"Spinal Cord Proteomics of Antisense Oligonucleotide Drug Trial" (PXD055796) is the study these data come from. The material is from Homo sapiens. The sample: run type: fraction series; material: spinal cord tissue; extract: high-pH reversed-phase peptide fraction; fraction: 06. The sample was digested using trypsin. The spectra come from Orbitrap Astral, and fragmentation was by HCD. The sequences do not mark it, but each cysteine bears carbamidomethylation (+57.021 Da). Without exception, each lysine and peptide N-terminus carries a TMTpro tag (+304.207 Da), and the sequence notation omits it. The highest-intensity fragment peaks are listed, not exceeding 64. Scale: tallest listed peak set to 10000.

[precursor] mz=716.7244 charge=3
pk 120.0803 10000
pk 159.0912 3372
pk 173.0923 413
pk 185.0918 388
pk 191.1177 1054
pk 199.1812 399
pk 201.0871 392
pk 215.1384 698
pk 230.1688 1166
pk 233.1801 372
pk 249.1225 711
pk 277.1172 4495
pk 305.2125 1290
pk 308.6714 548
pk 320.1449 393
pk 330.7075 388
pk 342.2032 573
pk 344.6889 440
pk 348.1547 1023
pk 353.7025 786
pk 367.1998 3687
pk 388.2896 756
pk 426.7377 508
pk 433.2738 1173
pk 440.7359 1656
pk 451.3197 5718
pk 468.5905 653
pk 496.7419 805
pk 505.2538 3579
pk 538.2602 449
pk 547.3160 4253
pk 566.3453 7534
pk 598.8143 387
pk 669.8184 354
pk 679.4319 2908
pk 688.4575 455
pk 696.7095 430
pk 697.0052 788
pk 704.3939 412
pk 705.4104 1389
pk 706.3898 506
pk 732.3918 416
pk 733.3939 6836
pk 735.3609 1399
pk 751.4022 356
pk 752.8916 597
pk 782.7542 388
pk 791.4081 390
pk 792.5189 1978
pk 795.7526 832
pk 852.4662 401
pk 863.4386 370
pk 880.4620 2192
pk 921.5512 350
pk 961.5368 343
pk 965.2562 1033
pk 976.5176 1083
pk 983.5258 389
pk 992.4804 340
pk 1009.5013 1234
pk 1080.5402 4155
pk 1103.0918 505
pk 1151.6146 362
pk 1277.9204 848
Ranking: {"QNWFEAFEILDK": "99%"}
Mods: only the fixed ones
Formula: C89[13C]14H152N18[15N]4O27
Calculated mass: 2147.1548 Da
Share of listed intensity explained: 66%
Bonds covered: 11 of 11
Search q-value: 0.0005
From protein: Probable serine carboxypeptidase CPVL (CPVL, Q9H3G5)
Residues: 281-292
Ions assigned: {"Imm-F": 120.0803, "Imm-W": 159.0912, "EA-28 internal": 173.0923, "EA internal": 201.0871, "FE-28 internal": 249.1225, "FE internal": 277.1172, "cleaved tag": 305.2125, "ILD internal": 342.2032, "FEA internal": 348.1547, "b1": 433.2738, "y1": 451.3197, "b2": 547.3160, "y2": 566.3453, "y3": 679.4319, "b3": 733.3939, "y4": 792.5189, "a4": 852.4662, "b4-17": 863.4386, "b4": 880.4620, "y5": 921.5512, "b5-17": 992.4804, "b5": 1009.5013, "b6": 1080.5402}